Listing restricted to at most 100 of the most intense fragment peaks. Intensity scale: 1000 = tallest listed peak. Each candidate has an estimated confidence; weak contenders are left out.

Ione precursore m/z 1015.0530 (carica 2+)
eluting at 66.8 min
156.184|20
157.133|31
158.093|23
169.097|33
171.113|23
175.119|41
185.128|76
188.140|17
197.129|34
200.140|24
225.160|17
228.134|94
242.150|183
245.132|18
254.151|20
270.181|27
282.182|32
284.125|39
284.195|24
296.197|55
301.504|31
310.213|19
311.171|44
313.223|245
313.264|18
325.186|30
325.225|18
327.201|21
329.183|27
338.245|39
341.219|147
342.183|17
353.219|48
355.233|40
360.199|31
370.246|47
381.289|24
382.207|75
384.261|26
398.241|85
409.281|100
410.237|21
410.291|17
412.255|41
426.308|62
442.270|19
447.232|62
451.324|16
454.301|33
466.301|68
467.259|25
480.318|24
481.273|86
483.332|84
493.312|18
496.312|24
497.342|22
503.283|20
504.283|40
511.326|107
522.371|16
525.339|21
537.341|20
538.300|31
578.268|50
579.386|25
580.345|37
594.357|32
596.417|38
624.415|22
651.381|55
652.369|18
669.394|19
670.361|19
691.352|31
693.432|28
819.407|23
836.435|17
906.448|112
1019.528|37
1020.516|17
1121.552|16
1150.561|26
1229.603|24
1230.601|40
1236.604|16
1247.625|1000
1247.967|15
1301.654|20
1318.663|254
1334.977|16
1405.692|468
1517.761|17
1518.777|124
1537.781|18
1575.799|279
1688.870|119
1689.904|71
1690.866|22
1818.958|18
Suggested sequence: LAGVLGLSAPMLSQLMSGQR, confident, 99%
Modified residues: none
Chemical formula: C87H153N25O26S2
Theoretical neutral mass: 2028.0860 Da
Precursor error: +2.7 ppm
Backbone bonds with an ion: 17 of 19
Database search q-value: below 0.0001
Protein match: DNA-binding protein (OGH68_18700, A0ABY6I8H5)
Protein positions: 42-61
Stretches of unproven order: L1-A2, G18-Q19
What each peak is: {"a2": 157.133, "y1-NH3": 158.093, "int(AP)": 169.097, "int(LG)": 171.113, "y1": 175.119, "b2": 185.128, "int(AGV)": 228.134, "b3": 242.150, "int(ML)": 245.132, "int(GVL)": 270.181, "int(LGL)": 284.195, "int(LSQ-H2O)": 311.171, "a4": 313.223, "int(GVLG)": 327.201, "int(LSQ)": 329.183, "b4": 341.219, "int(PML)": 342.183, "y3": 360.199, "a5": 426.308, "y4": 447.232, "b5": 454.301, "a6": 483.332, "b6-H2O": 493.312, "b6": 511.326, "y5": 578.268, "a7": 596.417, "b7": 624.415, "int(PMLSQL)": 670.361, "y6": 691.352, "b8-H2O": 693.432, "y7": 819.407, "y16-NH3++": 836.435, "y8": 906.448, "y9": 1019.528, "y10": 1150.561, "y11-H2O": 1229.603, "y11-NH3": 1230.601, "y11": 1247.625, "y12": 1318.663, "y13": 1405.692, "y14": 1518.777, "y15": 1575.799, "y16": 1688.870}

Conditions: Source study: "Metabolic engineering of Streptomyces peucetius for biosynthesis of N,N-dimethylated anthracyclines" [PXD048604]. The material is from Streptomyces peucetius subsp. caesius. The sample was digested using trypsin. Fragment spectra were generated by HCD and measured on Q Exactive HF.